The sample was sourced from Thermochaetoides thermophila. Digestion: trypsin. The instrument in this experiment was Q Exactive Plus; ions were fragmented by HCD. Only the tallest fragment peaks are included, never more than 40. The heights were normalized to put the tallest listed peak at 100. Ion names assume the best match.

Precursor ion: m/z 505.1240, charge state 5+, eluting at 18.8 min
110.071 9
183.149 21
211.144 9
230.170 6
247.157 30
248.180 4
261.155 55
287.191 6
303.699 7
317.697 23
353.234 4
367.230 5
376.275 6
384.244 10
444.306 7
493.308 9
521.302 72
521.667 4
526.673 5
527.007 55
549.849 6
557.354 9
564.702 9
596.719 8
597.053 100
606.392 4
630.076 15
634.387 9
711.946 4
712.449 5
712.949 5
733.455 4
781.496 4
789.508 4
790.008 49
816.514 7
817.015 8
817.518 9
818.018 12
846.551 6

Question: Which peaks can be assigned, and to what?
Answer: [(376.275, "y1 +K(+229.16)"), (444.306, "y4^2 +PGK(+229.16)"), (557.354, "y6^2 +PE"), (790.008, "y10^2"), (527.007, "y10^3"), (846.551, "y11^2 +L"), (564.702, "y11^3"), (597.053, "y12^3 +P"), (630.076, "y13^3 +V"), (287.191, "b1 +(+229.16)-G"), (384.244, "b2 +P"), (521.302, "b3 +H"), (261.155, "b3^2"), (634.387, "b4 +I"), (317.697, "b4^2"), (733.455, "b5 +V"), (367.230, "b5^2"), (781.496, "y10-NH3^2"), (493.308, "a3"), (606.392, "a4"), (183.149, "internal PL-CO"), (211.144, "internal PL"), (110.071, "imm H"), (230.170, "tag ion")]

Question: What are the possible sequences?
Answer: (+229.16)-GPHIVPLPLVRPEPGK(+229.16)K(+229.16)
Confidence: 99%

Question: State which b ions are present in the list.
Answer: b1, b2, b3, b4 and b5.

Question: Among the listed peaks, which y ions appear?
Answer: y1, y4, y6, y10, y11, y12 and y13.

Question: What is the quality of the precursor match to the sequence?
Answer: The mass error is -1.6 ppm, as the calculated m/z is 505.1248.